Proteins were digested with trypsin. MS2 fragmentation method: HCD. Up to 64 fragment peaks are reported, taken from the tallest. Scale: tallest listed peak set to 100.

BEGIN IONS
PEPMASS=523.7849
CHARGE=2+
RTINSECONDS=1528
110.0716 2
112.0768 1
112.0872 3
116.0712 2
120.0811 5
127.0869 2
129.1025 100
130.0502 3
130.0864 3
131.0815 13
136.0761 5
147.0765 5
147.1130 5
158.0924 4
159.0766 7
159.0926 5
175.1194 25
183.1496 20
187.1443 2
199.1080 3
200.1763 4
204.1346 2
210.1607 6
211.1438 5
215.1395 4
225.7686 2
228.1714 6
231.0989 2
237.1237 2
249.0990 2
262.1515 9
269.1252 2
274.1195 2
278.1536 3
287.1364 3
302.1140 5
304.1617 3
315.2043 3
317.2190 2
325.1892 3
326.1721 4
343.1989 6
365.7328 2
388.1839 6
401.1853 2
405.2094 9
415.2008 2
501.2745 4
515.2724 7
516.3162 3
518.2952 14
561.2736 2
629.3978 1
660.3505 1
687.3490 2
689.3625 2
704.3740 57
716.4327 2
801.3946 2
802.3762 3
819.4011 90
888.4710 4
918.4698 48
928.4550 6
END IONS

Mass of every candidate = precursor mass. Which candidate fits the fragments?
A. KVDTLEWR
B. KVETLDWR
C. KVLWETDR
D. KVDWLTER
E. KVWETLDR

Candidate D: KVDWLTER.

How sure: firm, 99%
Peak assignments: 819.4011: y6, 704.3740: y5, 918.4698: y7, 175.1194: y1, 518.2952: y4, 405.2094: y3, 515.2724: parent-NH3++, 343.1989: b3, 388.1839: y3-NH3, 228.1714: b2, 210.1607: b2-H2O, 211.1438: b2-NH3, 159.0926: Imm-W, 302.1140: int(DW), 326.1721: b3-NH3, 200.1763: a2, 158.0924: y1-NH3, 215.1395: int(LT), 325.1892: b3-H2O, 802.3762: y6-NH3, 112.0872: Imm-R-NH3, 304.1617: y2, 287.1364: y2-NH3, 315.2043: a3, 231.0989: int(TE), 801.3946: y6-H2O, 274.1195: int(DW-CO), 687.3490: y5-NH3, 401.1853: int(VDW), 187.1443: int(LT-CO), 415.2008: int(DWL)